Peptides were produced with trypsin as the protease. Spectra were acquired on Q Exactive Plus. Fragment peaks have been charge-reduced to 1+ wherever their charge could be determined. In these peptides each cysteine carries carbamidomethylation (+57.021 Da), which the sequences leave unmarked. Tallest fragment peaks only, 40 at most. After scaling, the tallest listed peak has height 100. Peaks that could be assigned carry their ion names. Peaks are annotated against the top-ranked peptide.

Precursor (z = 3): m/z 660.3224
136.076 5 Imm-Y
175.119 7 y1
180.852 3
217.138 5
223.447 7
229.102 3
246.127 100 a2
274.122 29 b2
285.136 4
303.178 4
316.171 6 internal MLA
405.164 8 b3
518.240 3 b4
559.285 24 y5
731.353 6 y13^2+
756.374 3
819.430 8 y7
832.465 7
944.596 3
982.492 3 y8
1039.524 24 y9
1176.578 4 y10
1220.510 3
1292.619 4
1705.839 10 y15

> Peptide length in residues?
It contains 17 residues.

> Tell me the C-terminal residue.
Arginine (R).

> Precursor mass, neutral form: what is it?
Using (m/z − 1.00728) × 3, the mass is 1977.945 Da.

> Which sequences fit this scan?
#1 CLMLAVDHGYFLGPTER | secure